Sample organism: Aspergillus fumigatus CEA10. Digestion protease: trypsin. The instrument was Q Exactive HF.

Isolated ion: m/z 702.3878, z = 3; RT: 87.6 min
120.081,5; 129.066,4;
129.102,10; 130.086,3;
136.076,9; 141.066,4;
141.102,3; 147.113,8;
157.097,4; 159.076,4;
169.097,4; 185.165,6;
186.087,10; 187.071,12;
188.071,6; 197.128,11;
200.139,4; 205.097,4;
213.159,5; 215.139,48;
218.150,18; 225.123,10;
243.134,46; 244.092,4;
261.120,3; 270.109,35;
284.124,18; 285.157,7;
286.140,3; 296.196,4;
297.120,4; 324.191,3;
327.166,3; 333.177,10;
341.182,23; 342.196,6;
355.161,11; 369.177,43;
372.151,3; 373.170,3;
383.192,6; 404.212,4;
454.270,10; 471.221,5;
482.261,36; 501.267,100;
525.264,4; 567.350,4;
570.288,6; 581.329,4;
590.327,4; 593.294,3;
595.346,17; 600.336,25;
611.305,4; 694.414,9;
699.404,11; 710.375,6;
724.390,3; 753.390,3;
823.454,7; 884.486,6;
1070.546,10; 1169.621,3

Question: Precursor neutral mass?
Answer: 2104.142 Da = 3 × (m/z − 1.00728).

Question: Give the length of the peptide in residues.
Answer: The peptide has 21 residues.

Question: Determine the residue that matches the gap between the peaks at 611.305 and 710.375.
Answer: Delta = 99.070; match: valine (V) (residue mass 99.068).

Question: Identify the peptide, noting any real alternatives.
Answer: ELVPGDVIIVGEGQVVPADAK
Posterior probability: 99%

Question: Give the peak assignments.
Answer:
129.10: y1-H2O
130.09: y1-NH3
141.10: internal PA-CO
147.11: y1
157.10: internal VG
159.08: internal GE-CO
169.10: internal PA
185.17: internal LV-CO
186.09: internal GQ
187.07: internal GE
197.13: internal VP
200.14: y2-H2O
213.16: internal LV
215.14: a2
218.15: y2
225.12: b2-H2O
243.13: b2
244.09: internal GEG
270.11: internal PGD
284.12: internal PAD
285.16: internal GQV
286.14: internal VGE
296.20: internal VVP
324.19: b3-H2O
333.18: y3
355.16: internal PADA
369.18: internal VPGD
372.15: internal GEGQ
383.19: internal VPAD
404.21: y4
482.26: internal PGDVI
501.27: y5
593.29: b6-H2O
595.35: internal PGDVII
600.34: y6
611.31: b6
699.40: y7
710.38: b7
823.45: b8
884.49: y9
1070.55: y11
1169.62: y12

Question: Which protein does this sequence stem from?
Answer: Plasma membrane ATPase (KXV57_006029, A0A8H4IC35), residues 222 to 242.

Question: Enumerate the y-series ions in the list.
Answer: y1, y2, y3, y4, y5, y6, y7, y9, y11 and y12.